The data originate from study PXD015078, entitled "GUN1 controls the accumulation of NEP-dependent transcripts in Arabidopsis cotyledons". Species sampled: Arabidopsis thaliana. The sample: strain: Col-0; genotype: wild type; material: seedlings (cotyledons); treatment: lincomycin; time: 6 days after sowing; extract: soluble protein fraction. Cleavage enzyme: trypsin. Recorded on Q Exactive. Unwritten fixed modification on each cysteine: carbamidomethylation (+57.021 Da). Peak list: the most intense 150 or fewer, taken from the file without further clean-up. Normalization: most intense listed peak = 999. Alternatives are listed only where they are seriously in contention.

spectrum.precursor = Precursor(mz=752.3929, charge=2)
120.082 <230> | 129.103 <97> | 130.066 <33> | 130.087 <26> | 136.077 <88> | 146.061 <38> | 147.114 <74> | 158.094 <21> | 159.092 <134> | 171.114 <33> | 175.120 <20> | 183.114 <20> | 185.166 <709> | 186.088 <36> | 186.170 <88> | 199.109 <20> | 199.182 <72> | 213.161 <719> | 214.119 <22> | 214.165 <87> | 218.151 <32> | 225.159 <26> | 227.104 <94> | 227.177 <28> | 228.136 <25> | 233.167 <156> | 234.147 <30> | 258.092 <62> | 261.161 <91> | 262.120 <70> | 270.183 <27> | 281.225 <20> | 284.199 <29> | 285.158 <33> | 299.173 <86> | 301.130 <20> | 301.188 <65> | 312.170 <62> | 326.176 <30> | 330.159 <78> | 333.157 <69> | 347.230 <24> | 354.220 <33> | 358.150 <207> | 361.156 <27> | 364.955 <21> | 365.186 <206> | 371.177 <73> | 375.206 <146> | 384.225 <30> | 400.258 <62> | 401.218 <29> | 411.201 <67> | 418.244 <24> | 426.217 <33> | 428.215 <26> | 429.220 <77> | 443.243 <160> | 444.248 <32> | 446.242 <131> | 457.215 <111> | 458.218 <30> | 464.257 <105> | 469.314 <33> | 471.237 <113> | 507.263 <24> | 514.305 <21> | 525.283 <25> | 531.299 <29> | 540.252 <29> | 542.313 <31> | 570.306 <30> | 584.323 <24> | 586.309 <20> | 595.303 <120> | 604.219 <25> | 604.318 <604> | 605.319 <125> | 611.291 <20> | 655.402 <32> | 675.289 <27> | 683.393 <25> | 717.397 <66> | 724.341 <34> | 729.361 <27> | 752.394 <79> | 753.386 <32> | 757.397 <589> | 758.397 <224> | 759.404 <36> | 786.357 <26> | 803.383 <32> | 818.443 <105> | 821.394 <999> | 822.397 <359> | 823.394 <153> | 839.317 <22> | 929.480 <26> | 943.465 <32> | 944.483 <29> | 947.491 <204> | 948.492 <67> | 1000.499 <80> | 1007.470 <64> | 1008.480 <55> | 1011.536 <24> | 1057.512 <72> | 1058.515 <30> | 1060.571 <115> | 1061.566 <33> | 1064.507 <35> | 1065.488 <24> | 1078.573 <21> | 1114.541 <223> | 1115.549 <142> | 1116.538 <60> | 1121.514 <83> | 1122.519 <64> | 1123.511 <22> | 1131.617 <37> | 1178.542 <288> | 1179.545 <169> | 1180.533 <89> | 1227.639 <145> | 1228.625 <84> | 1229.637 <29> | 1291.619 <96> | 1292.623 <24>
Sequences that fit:
* VLLGGGWPEMVM[+15.9949]AK (99%)
Elemental formula: C68H110N16O18S2
Monoisotopic mass: 1502.7625 Da
Cleavages seen: 12 of 13
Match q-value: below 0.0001
Source protein: T-complex protein 1 subunit beta (CCT2, Q940P8)
Location: 401-414
Neutral mass: 1502.771 Da
Residues the ladder does not order: V1-L2
Matched peaks: 129.103 -> y1-H2O; 130.087 -> y1-NH3; 147.114 -> y1; 159.092 -> imm(W); 185.166 -> a2; 186.170 -> a2 M+1; 213.161 -> b2; 214.165 -> b2 M+1; 218.151 -> y2; 228.136 -> internal LGG; 284.199 -> internal LLG; 285.158 -> internal LGGG; 301.130 -> internal GGW; 301.188 -> y3-CH4SO; 358.150 -> internal GGGW; 365.186 -> y3; 400.258 -> y4-CH4SO; 411.201 -> y7^2; 457.215 -> internal PEMV; 458.218 -> internal PEMV M+1; 464.257 -> y4; 531.299 -> y5-CH4SO; 595.303 -> y5; 675.289 -> internal PEMVM[+15.9949]A; 683.393 -> b7; 724.341 -> y6; 752.394 -> parent^2; 757.397 -> y7-CH4SO; 758.397 -> y7-CH4SO M+1; 759.404 -> y7-CH4SO M+2; 803.383 -> y7-H2O; 821.394 -> y7; 822.397 -> y7 M+1; 823.394 -> y7 M+2; 1000.499 -> y9-CH4SO; 1007.470 -> y8; 1008.480 -> y8 M+1; 1064.507 -> y9; 1114.541 -> y11-CH4SO; 1115.549 -> y11-CH4SO M+1; 1121.514 -> y10; 1122.519 -> y10 M+1; 1178.542 -> y11; 1179.545 -> y11 M+1; 1291.619 -> y12; 1292.623 -> y12 M+1